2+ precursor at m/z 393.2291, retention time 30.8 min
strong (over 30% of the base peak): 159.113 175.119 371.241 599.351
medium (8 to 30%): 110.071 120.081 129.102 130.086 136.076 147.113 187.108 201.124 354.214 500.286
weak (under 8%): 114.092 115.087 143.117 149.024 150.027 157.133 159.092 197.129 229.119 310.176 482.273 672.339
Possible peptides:
* SVVEPVR | 98%
Modified residues: none; Calculated monoisotopic mass: 784.4443 Da; Backbone bonds with an ion: 4 of 6; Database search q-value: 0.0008; Measured neutral mass: 784.444 Da; Order not shown by the fragments: S1-V2, P5-V6
Annotation:
| m/z | ion |
|---|---|
| 159.113 | a2 |
| 175.119 | y1 |
| 187.108 | b2 |
| 197.129 | PV internal |
| 201.124 | VE-CO internal |
| 229.119 | VE internal |
| 354.214 | y3-NH3 |
| 371.241 | y3 |
| 482.273 | y4-H2O |
| 500.286 | y4 |
| 599.351 | y5 |

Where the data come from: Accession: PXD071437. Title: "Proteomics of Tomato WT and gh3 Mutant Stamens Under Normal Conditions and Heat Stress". Material from Solanum lycopersicum was analysed. The sample: strain: Micro-Tom; material: stamens from 10 mm floral buds. Proteolysis: trypsin. Spectra were acquired on Q Exactive.